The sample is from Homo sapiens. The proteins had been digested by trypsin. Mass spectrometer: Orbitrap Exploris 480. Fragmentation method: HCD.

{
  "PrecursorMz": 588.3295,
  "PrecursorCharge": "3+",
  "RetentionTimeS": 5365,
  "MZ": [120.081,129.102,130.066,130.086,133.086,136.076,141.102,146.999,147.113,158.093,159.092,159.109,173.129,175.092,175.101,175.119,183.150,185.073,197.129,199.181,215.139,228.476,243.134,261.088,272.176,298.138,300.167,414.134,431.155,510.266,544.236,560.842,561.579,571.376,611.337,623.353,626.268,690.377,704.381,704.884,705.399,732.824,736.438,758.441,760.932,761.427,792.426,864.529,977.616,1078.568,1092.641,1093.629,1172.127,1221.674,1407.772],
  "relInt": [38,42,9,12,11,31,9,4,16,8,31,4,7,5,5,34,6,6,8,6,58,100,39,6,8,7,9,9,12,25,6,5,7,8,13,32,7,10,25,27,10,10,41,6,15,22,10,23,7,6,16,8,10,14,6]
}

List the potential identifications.
LEIWEDLKIISFTR [99%]

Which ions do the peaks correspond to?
{"imm. F": 120.08, "y1-NH3": 158.09, "imm. W": 159.09, "y1": 175.12, "a2": 215.14, "b2": 243.13, "internal WED": 431.16, "y4": 510.27, "y10(2+)": 611.34, "y5": 623.35, "y11(2+)": 704.38, "y11(2+) 13C": 704.88, "y6": 736.44, "y12(2+)": 760.93, "y12(2+) 13C": 761.43, "y7": 864.53, "y8": 977.62, "y9": 1092.64, "y10": 1221.67, "y11": 1407.77}

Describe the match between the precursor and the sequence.
Since the calculated m/z is 588.3295, the error works out to +0.1 ppm.

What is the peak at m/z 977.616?
The ion y8 gives the peak at m/z 977.616; it corresponds to the last 8 residues (LKIISFTR), charge 1+.